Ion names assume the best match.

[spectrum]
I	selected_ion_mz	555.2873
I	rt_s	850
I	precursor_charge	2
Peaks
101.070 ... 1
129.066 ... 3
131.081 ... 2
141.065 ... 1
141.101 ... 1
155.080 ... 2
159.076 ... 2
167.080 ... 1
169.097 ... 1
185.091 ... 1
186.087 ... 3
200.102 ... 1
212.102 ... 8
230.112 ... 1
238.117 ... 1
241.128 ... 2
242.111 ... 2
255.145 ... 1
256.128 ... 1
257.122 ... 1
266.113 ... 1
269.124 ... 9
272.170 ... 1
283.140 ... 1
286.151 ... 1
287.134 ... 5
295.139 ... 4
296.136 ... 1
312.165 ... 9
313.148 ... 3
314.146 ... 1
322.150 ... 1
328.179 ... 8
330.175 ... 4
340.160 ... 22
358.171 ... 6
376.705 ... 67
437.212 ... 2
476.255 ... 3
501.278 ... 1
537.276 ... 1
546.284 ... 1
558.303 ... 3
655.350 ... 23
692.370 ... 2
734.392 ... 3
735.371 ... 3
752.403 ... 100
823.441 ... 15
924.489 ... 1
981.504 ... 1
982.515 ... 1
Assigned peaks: y2 = 272.170 | y4 = 501.278 | y5 = 558.303 | y6 = 655.350 | y6(2+) = 328.179 | y7 = 752.403 | y7(2+) = 376.705 | y8 = 823.441 | y9 = 924.489 | y10 = 981.504 | b2 = 129.066 | b3 = 186.087 | b4 = 287.134 | b5 = 358.171 | y2-NH3 = 255.145 | y7-H2O = 734.392 | y7-NH3 = 735.371 | b4-H2O = 269.124 | b5-H2O = 340.160 | b6-H2O = 437.212 | a2 = 101.070 | a5 = 330.175 | p-H2O(2+) = 546.284 | internal GT-CO = 131.081 | internal GT-H2O = 141.065 | internal AP-CO = 141.101 | internal PG = 155.080 | internal GT = 159.076 | internal AP = 169.097 | internal TQ-H2O = 212.102 | internal TQ = 230.112 | internal PGT-H2O = 238.117 | internal PGT = 256.128 | y10 M+1 = 982.515
Candidate peptides:
1) GAGTAPPGTQPR (near certain)
Bonds covered: 8 of 11 | Measured neutral mass: 1108.560 Da

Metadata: The sample: run type: standard. Fragment ions were generated by HCD. Origin: chemical peptide synthesis.